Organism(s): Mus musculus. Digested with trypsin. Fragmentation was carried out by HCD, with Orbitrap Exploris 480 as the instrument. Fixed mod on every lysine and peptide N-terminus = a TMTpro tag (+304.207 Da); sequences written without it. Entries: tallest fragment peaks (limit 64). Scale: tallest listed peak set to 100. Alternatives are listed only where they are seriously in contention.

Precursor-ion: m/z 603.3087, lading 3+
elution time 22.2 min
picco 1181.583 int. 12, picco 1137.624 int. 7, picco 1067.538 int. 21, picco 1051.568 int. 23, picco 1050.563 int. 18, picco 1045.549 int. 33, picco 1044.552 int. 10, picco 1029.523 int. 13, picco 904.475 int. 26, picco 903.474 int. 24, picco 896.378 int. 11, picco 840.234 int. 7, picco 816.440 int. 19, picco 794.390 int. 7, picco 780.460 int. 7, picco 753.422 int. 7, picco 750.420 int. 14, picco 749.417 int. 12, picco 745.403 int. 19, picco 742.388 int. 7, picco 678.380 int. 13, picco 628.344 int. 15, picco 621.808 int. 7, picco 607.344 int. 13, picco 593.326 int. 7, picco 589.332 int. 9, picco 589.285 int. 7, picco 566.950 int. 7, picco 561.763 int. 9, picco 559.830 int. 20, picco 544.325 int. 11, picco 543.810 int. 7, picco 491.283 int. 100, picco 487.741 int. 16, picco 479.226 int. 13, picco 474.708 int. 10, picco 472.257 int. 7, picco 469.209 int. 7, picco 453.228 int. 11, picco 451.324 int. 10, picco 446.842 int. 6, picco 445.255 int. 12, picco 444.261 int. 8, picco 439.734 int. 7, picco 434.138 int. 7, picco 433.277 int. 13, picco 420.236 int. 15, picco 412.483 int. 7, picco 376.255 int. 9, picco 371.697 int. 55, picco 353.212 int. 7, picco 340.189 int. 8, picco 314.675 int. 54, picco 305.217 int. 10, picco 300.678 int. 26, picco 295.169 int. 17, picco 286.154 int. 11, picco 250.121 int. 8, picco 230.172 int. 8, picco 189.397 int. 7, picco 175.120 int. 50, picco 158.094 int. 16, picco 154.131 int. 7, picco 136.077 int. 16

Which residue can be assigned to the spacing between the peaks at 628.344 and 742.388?
The interval measures 114.044 and matches asparagine (N), residue mass 114.043.

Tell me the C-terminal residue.
R (arginine).

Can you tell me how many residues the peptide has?
Number of residues: 14.

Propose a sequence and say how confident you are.
ADHNYSANSVAAQR (very strong, 99%)

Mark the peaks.
b2+ (491.28); b4++ (371.70); b3++ (314.68); y1+ (175.12); y9+ 13C (904.48); y9+ (903.47); y8+ (816.44); y7+ (745.40); imm. Y (136.08); b6-H2O++ (487.74); y1-NH3+ (158.09); b3+ (628.34); y4+ (445.26); y5+ (544.33); y2-NH3+ (286.15); b5++ (453.23); intact tag (305.22); b1+ (376.26); b8++ (589.29); b4+ (742.39)

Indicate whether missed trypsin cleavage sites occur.
Count: 0.